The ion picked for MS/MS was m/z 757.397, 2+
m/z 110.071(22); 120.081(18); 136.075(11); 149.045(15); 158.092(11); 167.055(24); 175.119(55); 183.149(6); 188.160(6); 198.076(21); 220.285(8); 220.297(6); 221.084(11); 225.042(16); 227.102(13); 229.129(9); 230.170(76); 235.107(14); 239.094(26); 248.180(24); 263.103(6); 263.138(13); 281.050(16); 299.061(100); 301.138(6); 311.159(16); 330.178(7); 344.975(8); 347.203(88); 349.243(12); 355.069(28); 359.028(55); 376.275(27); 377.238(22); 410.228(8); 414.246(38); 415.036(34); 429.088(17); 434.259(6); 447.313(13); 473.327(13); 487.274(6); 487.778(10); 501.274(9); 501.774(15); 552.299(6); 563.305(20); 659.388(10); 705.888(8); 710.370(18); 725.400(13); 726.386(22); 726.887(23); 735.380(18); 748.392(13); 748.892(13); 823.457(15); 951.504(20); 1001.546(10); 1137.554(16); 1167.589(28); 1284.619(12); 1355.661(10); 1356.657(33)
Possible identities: {"(tmt)-FGEFLQTDTAR": "confident, 99%"}
PTMs: a TMT 6/10/11-plex tag on the N-terminus; Molecular formula: C65[13C]4H105N16[15N]O21; Matched intensity: 35%; Bonds covered: 8 of 10; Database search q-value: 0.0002; Protein's organism: Oceanidesulfovibrio marinus
Assignments:
* 347.203 = y3
* 230.170 = cleaved tag
* 175.119 = y1
* 1167.589 = b8
* 377.238 = b1
* 563.305 = b3
* 951.504 = b6
* 710.370 = b4
* 120.081 = immonium F
* 1137.554 = y10
* 823.457 = b5
* 748.892 = prec-18(2+) 13C
* 748.392 = prec-18(2+)
* 349.243 = a1
* 158.092 = y1-17
* 229.129 = y2-17
* 330.178 = y3-17
* 434.259 = b2

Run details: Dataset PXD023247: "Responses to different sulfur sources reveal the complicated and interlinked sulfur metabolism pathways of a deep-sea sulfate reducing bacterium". Species of origin: Oceanidesulfovibrio marinus. Sample conditions: run type: fraction series; strain: CS1; material: cells. enzyme=trypsin. Fragment spectra were generated by HCD and measured on Q Exactive Plus.